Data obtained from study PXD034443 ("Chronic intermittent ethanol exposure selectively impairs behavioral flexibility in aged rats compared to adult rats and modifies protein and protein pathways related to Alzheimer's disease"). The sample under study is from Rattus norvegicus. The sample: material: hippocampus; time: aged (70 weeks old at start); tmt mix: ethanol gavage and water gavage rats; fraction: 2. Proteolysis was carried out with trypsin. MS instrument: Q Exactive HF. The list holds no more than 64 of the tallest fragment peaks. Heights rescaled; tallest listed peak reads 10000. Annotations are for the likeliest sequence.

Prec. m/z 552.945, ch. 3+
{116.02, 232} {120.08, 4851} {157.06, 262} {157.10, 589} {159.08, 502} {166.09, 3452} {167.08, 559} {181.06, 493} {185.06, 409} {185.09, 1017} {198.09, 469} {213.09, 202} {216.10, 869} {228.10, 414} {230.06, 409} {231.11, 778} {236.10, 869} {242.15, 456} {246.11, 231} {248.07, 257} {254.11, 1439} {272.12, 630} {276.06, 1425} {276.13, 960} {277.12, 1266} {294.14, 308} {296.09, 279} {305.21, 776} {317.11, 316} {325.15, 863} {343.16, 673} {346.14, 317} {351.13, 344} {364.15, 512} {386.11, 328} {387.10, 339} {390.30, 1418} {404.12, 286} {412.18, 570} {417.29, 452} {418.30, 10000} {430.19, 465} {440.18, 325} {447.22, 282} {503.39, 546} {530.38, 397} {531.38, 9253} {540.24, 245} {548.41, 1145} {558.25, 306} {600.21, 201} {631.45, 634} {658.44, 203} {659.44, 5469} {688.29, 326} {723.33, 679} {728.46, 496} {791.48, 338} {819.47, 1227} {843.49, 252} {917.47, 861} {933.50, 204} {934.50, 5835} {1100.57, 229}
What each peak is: 166.09 y1 +F, 294.14 y2 +Q, 723.33 y7, 418.30 b1 +[+304.2071]-L, 531.38 b2 +L, 659.44 b3 +Q, 819.47 b4 +C[+57.0215], 934.50 b5 +D, 276.13 y2-H2O, 277.12 y2-NH3, 364.15 y3-NH3, 917.47 b5-NH3, 1100.57 b7-H2O, 390.30 a1, 503.39 a2, 631.45 a3, 791.48 a4, 157.10 internal PS-CO, 159.08 internal SA, 167.08 internal PS-H2O, 185.09 internal PS, 198.09 internal SQ-H2O, 213.09 internal DP, 216.10 internal SQ, 228.10 internal SSA-H2O, 242.15 internal LQ, 246.11 internal SSA, 248.07 internal C[+57.0215]D-CO, 254.11 internal PSS-H2O, 272.12 internal PSS, 276.06 internal C[+57.0215]D, 343.16 internal PSSA, 404.12 internal QC[+57.0215]D, 430.19 internal PSSAS, 558.25 internal PSSASQ, 120.08 immonium F, 305.21 cleaved tag
Interpretation: [+304.2071]-LLQC[+57.0215]DPSSASQF [99%]
PTMs: a TMTpro tag on the N-terminus and carbamidomethylation on C4; Elemental formula: C65[13C]7H114N16[15N]2O24S; Theoretical neutral mass: 1655.8150 Da; Share of listed intensity explained: 84%; Neutral mass: 1655.813 Da; Residues the ladder does not order: P6-S10